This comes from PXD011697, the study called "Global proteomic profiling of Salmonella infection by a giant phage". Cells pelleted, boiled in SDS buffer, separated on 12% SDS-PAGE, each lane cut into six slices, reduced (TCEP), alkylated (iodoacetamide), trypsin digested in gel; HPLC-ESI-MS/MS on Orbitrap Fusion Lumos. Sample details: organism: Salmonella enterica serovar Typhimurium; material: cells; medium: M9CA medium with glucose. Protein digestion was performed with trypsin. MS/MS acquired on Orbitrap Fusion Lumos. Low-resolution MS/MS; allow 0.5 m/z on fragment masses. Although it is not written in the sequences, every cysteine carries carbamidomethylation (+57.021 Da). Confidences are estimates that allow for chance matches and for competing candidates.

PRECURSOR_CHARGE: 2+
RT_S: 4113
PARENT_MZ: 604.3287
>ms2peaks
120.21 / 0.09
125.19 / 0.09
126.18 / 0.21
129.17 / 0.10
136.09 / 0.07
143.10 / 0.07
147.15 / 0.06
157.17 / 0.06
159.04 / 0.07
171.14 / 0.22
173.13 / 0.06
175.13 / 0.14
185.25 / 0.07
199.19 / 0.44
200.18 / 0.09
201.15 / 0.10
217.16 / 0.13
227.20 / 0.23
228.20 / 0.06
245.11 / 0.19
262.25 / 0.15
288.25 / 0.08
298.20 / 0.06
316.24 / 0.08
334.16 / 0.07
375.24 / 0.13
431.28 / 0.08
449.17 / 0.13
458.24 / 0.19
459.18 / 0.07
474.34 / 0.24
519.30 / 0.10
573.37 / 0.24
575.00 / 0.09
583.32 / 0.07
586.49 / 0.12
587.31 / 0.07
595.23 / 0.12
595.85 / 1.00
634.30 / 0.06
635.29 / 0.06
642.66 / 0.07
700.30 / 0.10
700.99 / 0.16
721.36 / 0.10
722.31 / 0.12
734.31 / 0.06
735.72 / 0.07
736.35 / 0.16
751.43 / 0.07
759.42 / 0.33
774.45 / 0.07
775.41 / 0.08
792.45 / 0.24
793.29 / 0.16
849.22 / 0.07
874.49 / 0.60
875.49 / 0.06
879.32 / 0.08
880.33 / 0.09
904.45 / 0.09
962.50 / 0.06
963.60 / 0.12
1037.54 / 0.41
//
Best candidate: [Acetyl]-KYDWVVSLR
Confidence: 90%
Modifications: acetylation on the N-terminus
Chemical formula: C57H86N14O15
Calculated monoisotopic mass: 1206.6397 Da
Precursor error: +2.6 ppm
Explained intensity: 38%
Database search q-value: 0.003
Observed mass: 1206.643 Da
Peaks accounted for: 136.09 is immonium Y; 143.10 is a1; 157.17 is y1-H2O; 159.04 is immonium W; 171.14 is b1; 175.13 is y1; 288.25 is y2; 316.24 is b2-H2O; 334.16 is b2; 375.24 is y3; 431.28 is b3-H2O; 449.17 is b3; 474.34 is y4; 519.30 is y8^2; 573.37 is y5; 595.23 is parent-H2O^2; 635.29 is b4; 734.31 is b5; 759.42 is y6; 874.49 is y7; 875.49 is y7 isotope; 1037.54 is y8